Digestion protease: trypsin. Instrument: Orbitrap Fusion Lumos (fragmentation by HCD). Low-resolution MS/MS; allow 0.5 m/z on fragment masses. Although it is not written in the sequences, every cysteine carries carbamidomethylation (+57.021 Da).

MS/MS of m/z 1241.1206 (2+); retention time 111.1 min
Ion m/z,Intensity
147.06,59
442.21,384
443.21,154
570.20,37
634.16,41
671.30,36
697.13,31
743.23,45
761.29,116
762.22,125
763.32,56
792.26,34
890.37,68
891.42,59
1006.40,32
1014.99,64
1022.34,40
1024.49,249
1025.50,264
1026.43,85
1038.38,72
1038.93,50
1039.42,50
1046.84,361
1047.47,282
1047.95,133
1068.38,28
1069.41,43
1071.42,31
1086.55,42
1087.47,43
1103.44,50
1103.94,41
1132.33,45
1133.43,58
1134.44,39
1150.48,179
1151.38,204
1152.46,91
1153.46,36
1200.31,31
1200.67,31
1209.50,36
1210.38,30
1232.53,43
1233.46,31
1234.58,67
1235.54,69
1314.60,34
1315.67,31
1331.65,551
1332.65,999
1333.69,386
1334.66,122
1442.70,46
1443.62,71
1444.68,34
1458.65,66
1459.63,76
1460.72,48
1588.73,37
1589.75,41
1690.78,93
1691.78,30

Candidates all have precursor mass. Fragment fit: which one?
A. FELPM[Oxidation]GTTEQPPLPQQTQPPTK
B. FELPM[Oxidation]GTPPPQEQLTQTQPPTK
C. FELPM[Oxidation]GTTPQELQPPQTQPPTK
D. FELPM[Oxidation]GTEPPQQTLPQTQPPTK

The answer is FELPM[Oxidation]GTTEQPPLPQQTQPPTK, option A.

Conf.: very high
Identified fragments: 147.06 (y(1)) | 442.21 (y(4)) | 443.21 (y(4) M+1) | 570.20 (y(5)) | 634.16 (b(5)) | 671.30 (y(6)) | 792.26 (b(7)) | 1006.40 (y(9)-H2O) | 1022.34 (b(9)) | 1024.49 (y(9)) | 1046.84 (y(19)++) | 1132.33 (b(10)-H2O) | 1133.43 (b(10)-NH3) | 1134.44 (b(10)-NH3 M+1) | 1150.48 (b(10)) | 1234.58 (y(11)) | 1314.60 (y(12)-NH3) | 1315.67 (y(12)-NH3 M+1) | 1331.65 (y(12)) | 1442.70 (y(13)-NH3) | 1459.63 (y(13)) | 1460.72 (y(13) M+1) | 1588.73 (y(14)) | 1589.75 (y(14) M+1)